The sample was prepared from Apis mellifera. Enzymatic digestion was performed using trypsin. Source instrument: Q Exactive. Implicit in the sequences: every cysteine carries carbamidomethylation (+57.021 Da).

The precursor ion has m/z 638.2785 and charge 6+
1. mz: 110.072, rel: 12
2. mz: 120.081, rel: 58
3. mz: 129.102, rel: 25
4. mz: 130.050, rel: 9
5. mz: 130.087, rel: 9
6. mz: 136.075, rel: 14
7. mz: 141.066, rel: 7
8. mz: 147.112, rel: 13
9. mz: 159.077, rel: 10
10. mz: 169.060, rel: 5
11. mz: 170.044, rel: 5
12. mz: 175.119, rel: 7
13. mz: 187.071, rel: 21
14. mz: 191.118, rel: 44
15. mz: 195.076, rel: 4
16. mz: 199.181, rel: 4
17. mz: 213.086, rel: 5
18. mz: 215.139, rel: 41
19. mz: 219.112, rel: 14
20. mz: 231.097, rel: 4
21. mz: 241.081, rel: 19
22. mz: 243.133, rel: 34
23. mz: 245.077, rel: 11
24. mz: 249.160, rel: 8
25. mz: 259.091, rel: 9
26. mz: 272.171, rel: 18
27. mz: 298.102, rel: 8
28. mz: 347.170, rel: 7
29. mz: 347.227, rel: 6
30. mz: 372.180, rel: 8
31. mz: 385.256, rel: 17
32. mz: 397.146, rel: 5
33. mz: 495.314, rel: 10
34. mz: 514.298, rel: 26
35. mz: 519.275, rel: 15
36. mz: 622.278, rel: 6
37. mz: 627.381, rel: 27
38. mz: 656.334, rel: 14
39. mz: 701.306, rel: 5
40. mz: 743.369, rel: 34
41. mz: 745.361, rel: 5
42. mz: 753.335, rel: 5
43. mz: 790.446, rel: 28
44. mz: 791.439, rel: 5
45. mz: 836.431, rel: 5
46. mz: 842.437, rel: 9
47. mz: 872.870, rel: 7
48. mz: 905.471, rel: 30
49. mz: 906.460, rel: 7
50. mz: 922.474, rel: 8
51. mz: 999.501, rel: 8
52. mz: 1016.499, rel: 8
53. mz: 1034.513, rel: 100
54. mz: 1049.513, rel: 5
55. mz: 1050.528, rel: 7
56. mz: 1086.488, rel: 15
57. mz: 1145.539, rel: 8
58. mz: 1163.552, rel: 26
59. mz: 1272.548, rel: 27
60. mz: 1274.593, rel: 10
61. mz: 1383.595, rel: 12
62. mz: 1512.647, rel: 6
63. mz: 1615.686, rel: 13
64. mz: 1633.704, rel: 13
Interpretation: AFQANTTPHHHHVEENEEGEEEGEDEVSHGDVTK
P(correct): 90%
Modified residues: none
Formula: C158H230N48O64
Monoisotopic mass: 3823.6218 Da
Precursor mass error: +1.4 ppm
Bonds covered: 9 of 33
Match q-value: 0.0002
Species: Apis mellifera
Residues whose order the peaks leave open: A1-F2, A4-E21, E22-E26, G30-D31, V32-T33
Peak assignments: [(120.081, "imm F"), (191.118, "a2"), (743.369, "y7"), (129.102, "y1-H2O"), (519.275, "y5"), (656.334, "y6"), (219.112, "b2"), (147.112, "y1"), (1383.595, "y13-H2O"), (110.072, "imm H"), (842.437, "y8"), (130.087, "y1-NH3"), (347.170, "b3"), (347.227, "y3"), (1512.647, "y14-H2O"), (701.306, "y13++"), (745.361, "PHHHHV internal"), (397.146, "SHGD internal")]
Probably mixed in: IEEDYLELPR (2+), giving y1 175.119, b2 243.133, y2 272.171, y3 385.256, y4 514.298, y5 627.381, y6 790.446, y7 905.471, y8 1034.513, y9 1163.552